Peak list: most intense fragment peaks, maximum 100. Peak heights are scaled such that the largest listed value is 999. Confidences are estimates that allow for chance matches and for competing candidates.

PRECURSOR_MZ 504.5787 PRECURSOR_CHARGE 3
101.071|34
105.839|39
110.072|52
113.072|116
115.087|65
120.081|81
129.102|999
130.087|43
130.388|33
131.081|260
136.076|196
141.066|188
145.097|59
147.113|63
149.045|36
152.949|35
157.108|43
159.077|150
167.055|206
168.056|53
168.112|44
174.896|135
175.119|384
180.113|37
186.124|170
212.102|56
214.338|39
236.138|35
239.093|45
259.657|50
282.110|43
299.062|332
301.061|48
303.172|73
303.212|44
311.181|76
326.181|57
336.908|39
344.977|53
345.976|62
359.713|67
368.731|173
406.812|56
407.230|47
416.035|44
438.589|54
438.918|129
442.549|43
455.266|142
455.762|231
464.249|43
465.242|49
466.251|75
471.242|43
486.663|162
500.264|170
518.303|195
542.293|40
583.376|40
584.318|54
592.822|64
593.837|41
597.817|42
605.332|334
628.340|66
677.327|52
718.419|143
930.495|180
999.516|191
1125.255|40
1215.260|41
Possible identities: {"GTAGKS[+79.9663]PDLSSQKR": "99%"}
Modified residues: phosphorylation on S6
Calculated mass: 1510.7141 Da
Mass error: +0.1 ppm
Share of listed intensity explained: 36%
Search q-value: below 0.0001
From protein: 1-phosphatidylinositol 3-phosphate 5-kinase (PIKFYVE, Q9Y2I7)
Residues: 1749-1762
Taxon: Homo sapiens
Neutral mass: 1510.714 Da
Peak assignments: 175.119 y1, 605.332 y5, 131.081 a2, 518.303 y4, 999.516 y9-H3PO4, 141.066 b2-H2O, 930.495 y8, 500.264 y9-H3PO4++, 159.077 b2, 718.419 y6, 303.172 y5++, 359.713 y6++, 628.340 y12-H3PO4++, 592.822 y11-H3PO4++, 212.102 b3-H2O, 677.327 y12++, 259.657 y4++, 303.212 y2, 157.108 y1-H2O, 101.071 imm. Q

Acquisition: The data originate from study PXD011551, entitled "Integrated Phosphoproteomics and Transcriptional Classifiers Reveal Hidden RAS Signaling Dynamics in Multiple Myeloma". Sample source (organism): Homo sapiens. Sample conditions: health: multiple myeloma; strain: AMO-1; extract: phosphopeptide enrichment (Fe3+-IMAC). The protease used was trypsin. MS instrument: Q Exactive Plus | fragmentation: HCD.